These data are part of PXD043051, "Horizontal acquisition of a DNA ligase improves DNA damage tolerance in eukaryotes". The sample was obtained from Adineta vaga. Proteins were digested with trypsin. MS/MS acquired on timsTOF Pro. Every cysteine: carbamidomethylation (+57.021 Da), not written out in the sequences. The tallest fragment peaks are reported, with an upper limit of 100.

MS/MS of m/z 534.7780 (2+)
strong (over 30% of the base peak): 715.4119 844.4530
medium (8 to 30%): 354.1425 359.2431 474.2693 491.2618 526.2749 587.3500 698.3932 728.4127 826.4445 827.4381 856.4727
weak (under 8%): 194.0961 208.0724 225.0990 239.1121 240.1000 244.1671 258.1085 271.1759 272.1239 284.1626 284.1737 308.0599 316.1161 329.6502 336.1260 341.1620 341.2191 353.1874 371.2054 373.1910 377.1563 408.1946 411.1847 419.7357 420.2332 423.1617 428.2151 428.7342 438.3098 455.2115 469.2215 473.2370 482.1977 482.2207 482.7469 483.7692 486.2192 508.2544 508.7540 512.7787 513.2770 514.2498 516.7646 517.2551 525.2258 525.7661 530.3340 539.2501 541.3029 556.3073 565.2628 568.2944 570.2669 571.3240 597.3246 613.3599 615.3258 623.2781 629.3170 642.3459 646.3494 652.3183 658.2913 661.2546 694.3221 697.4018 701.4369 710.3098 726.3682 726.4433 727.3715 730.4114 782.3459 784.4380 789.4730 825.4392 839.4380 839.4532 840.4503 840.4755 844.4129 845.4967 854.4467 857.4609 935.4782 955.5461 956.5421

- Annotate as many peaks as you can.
  225.0990 b(2)
240.1000 internal-EQ-H2O
258.1085 internal-EQ
271.1759 y(2)-NH3
336.1260 b(3)-H2O
354.1425 b(3)
359.2431 y(3)
428.2151 internal-QIDA
474.2693 y(4)
482.1977 b(4)
482.7469 y(8)-NH3++
486.2192 internal-EQID
491.2618 y(8)++
508.2544 internal-HEQI
525.7661 prec-H2O++
587.3500 y(5)
697.4018 y(6)-H2O
698.3932 y(6)-NH3
710.3098 b(6)
715.4119 y(6)
826.4445 y(7)-H2O
827.4381 y(7)-NH3
844.4530 y(7)

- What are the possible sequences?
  {"SHEQIDALR": "99%"}